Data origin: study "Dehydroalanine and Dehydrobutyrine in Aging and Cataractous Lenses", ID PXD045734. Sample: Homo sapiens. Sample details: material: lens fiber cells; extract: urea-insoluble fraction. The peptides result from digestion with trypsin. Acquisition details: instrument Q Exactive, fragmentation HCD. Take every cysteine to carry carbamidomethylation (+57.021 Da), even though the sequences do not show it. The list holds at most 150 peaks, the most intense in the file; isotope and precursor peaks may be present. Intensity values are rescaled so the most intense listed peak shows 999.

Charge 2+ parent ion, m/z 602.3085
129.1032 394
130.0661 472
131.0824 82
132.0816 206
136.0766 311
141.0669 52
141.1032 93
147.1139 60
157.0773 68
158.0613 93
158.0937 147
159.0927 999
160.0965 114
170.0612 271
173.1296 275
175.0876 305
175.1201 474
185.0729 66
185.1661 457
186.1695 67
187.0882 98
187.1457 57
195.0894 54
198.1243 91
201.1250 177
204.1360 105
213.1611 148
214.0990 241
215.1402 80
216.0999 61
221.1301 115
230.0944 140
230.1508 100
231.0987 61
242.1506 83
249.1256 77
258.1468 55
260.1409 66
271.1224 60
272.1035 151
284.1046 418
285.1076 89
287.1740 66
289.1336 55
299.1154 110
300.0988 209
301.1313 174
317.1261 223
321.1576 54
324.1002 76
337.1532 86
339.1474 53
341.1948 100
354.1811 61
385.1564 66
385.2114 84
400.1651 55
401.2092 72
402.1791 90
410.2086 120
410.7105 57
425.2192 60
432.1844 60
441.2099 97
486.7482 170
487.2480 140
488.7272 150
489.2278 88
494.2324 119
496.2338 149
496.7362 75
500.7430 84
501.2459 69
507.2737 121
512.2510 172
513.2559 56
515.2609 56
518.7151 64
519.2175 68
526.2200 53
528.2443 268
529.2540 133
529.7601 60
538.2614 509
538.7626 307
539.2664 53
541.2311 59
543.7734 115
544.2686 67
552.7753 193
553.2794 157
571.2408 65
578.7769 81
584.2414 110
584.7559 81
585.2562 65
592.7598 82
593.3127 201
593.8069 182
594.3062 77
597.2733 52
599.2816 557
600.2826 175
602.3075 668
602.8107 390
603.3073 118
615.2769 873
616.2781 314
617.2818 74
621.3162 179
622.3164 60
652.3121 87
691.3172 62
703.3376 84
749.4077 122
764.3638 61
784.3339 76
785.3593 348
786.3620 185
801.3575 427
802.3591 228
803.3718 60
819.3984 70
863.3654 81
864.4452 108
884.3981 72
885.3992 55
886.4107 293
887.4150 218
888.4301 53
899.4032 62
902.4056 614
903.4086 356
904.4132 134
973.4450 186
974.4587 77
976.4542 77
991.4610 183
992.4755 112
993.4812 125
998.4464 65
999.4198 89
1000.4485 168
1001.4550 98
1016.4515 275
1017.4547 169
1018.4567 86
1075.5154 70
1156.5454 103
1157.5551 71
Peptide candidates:
- VLGDVIEVHGK and a calcium ion in place of two protons (+37.947 Da), position not fixed by the fragments (prob. 40%)
Annotated peaks: [(129.1032, "y1-18"), (147.1139, "y1"), (185.1661, "a2"), (186.1695, "a2 iso1"), (204.1360, "y2"), (213.1611, "b2"), (341.1948, "y3"), (385.2114, "b4"), (410.2086, "y7(2+)"), (410.7105, "y7(2+) iso1"), (496.2338, "y9(2+)"), (496.7362, "y9(2+) iso1"), (500.7430, "b9(2+)"), (501.2459, "b9(2+) iso1"), (543.7734, "y10-18(2+)"), (552.7753, "y10(2+)"), (553.2794, "y10(2+) iso1"), (602.3075, "parent(2+)"), (602.8107, "parent(2+) iso1"), (603.3073, "parent(2+) iso2"), (973.4450, "y9-18"), (991.4610, "y9")]